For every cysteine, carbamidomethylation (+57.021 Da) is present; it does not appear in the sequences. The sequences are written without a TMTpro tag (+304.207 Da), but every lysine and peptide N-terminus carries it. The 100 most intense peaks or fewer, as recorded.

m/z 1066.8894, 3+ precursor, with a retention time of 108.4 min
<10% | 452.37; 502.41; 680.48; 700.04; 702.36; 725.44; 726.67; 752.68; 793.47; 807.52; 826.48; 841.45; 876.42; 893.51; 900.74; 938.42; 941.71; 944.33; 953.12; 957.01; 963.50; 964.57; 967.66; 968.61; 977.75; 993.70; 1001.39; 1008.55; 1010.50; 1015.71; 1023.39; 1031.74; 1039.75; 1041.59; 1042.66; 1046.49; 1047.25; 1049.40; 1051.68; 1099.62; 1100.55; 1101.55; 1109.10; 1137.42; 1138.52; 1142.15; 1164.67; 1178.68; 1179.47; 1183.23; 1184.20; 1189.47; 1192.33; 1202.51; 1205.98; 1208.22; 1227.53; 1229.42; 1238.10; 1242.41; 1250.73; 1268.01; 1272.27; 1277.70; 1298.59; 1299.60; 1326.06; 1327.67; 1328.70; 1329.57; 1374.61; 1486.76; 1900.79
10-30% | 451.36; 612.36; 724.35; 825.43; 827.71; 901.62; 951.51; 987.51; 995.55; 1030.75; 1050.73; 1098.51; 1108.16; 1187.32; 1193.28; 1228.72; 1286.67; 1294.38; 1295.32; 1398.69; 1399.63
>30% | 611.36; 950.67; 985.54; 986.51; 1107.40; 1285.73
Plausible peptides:
- FVELGLSNYASWEVAEICTLCK with an M+1 precursor (confidence 0.45)
- FVELGLSN(deam)YASWEVAEICTLCK (confidence 0.25)
The extra dalton could be deamidation or an isotope peak.
Neutral mass: 3197.646 Da (M+1 peak)
Assignments for the leading candidate: [(611.36, "y2"), (1107.40, "b17++"), (985.54, "y5"), (950.67, "b14++"), (1050.73, "b16++ or b7"), (612.36, "y2 isotope"), (827.71, "b12-H2O++"), (451.36, "y1"), (1398.69, "b10"), (825.43, "y4"), (1294.38, "b20++"), (1187.32, "b18++"), (1228.72, "b19-H2O++"), (1098.51, "y6"), (1399.63, "b10 isotope"), (724.35, "y3"), (963.50, "b6"), (1298.59, "y8"), (1250.73, "y19-H2O++"), (1041.59, "b16-H2O++"), (1374.61, "b21++"), (1227.53, "y7"), (1099.62, "y6 isotope"), (1327.67, "b9"), (1328.70, "b9 isotope"), (826.48, "y4 isotope"), (1164.67, "b8"), (793.47, "b4"), (725.44, "y3 isotope"), (680.48, "b3"), (807.52, "y4-H2O"), (1299.60, "y8 isotope")]

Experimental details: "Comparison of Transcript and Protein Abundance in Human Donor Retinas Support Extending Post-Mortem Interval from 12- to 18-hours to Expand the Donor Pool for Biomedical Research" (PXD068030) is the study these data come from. The material is from Homo sapiens. Recorded for this sample: material: retina (macular punch inferior to fovea); mixed in multiplex: post-mortem interval 12 h and 18 h, 7 donors; fraction: high pH fraction 34% acetonitrile. Proteins were proteolysed with trypsin. Instrument: Orbitrap Eclipse, CID. Fragments were measured at unit resolution, so match them within 0.5 m/z.